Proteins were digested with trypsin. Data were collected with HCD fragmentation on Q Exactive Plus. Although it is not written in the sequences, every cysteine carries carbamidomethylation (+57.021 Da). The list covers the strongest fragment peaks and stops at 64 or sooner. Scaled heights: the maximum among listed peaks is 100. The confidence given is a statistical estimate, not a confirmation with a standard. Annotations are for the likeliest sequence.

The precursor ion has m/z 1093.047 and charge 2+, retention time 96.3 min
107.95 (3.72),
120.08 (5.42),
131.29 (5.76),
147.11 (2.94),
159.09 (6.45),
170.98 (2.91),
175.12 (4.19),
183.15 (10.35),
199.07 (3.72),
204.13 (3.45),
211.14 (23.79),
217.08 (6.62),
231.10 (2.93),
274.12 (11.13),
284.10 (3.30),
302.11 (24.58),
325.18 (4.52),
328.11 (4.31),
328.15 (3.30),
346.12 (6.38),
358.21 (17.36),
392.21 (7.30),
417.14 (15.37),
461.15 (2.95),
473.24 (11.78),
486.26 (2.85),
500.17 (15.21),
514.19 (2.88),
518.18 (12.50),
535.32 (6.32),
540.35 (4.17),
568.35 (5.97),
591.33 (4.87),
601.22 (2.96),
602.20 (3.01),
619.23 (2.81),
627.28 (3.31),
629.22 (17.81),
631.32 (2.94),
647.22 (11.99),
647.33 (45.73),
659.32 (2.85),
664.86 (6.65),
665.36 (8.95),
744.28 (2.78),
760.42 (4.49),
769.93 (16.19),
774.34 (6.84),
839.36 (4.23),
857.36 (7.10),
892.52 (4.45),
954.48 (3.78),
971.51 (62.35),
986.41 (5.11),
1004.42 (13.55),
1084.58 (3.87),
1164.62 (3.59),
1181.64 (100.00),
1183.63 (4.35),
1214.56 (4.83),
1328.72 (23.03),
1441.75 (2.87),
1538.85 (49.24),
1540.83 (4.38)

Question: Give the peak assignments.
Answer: {"120.08": "imm. F", "147.11": "y1", "159.09": "imm. W", "183.15": "int. PL-CO", "199.07": "int. DT-H2O", "204.13": "y2", "211.14": "int. PL", "217.08": "int. DT", "231.10": "int. TE", "274.12": "a2", "284.10": "b2-H2O", "302.11": "b2", "325.18": "int. LPN", "328.11": "int. DTE-H2O", "328.15": "int. TEP", "346.12": "int. DTE", "358.21": "int. PLF", "392.21": "y4", "417.14": "b3", "486.26": "y10++", "500.17": "b4-H2O", "518.18": "b4", "535.32": "int. PLPNL", "568.35": "int. PLFPL", "591.33": "y12++", "619.23": "a5", "629.22": "b5-H2O", "647.22": "b5", "647.33": "y7", "664.86": "y13++", "665.36": "y13++ M+1", "744.28": "b6", "760.42": "y8", "769.93": "y15++", "839.36": "b7-H2O", "857.36": "b7", "954.48": "y10-NH3", "971.51": "y10", "986.41": "b8-H2O", "1004.42": "b8", "1084.58": "y11", "1164.62": "y12-NH3", "1181.64": "y12", "1214.56": "b10", "1328.72": "y13", "1538.85": "y15"}

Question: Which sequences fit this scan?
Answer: DWDTEPLFPLPNLPSASTGK
Conf.: 99%
Alternative assignments: n/a